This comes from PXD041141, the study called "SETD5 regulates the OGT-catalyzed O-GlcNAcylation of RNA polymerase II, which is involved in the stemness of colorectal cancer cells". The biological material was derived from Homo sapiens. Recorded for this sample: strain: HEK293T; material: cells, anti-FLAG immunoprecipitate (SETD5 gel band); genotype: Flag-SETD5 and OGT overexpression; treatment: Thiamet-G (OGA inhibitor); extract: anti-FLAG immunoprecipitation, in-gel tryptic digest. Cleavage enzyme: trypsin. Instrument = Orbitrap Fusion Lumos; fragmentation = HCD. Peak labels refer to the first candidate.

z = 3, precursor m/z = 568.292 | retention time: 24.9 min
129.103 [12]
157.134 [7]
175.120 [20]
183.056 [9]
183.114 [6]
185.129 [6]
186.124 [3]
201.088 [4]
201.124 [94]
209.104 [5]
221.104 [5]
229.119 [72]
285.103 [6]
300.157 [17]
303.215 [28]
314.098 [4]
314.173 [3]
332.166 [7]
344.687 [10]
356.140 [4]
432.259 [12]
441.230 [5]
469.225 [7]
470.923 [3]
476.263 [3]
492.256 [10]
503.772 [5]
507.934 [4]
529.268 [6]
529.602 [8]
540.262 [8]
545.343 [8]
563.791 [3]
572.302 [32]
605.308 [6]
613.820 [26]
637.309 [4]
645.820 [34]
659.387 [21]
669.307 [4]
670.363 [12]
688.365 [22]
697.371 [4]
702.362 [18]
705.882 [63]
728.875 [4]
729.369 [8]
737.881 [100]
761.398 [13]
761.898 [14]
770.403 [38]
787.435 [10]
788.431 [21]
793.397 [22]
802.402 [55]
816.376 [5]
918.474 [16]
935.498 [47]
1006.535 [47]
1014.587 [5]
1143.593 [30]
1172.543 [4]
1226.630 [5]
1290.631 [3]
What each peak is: 737.88: y12++ | 201.12: a2 | 229.12: b2 | 705.88: y12-CH4SO++ | 802.40: y13++ | 935.50: y7 | 1006.54: y8 | 770.40: y13-CH4SO++ | 645.82: y10++ | 572.30: y9++ | 1143.59: y9 | 303.22: y2 | 613.82: y10-CH4SO++ | 793.40: y13-H2O++ | 788.43: y6 | 659.39: y5 | 175.12: y1 | 702.36: y11++ | 300.16: b3 | 918.47: y7-NH3 | 432.26: y3 | 670.36: y11-CH4SO++ | 492.26: y12+++ | 545.34: y4 | 729.37: y12-NH3++ | 157.13: internal-AI-CO | 332.17: internal-AIM(+15.99) | 469.23: internal-AIM(+15.99)H | 285.10: internal-M(+15.99)H | 185.13: internal-AI | 209.10: internal-HA | 503.77: y8++ | 1226.63: y10-CH4SO | 201.09: internal-EA | 637.31: y10-NH3++ | 728.88: y12-H2O++ | 356.14: internal-M(+15.99)HA | 563.79: y9-NH3++ | 1290.63: y10 | 314.17: internal-EAI
Rank 1: VEAIM(+15.99)HAFENLEKR
Confidence in the match: very strong
Modifications: oxidation on M5; Share of listed intensity explained: 84%; From protein: Histone-lysine N-methyltransferase SETD5 (SETD5, Q9C0A6); Protein positions: 515-528; Protein's organism: Homo sapiens; Precursor neutral mass: 1701.854 Da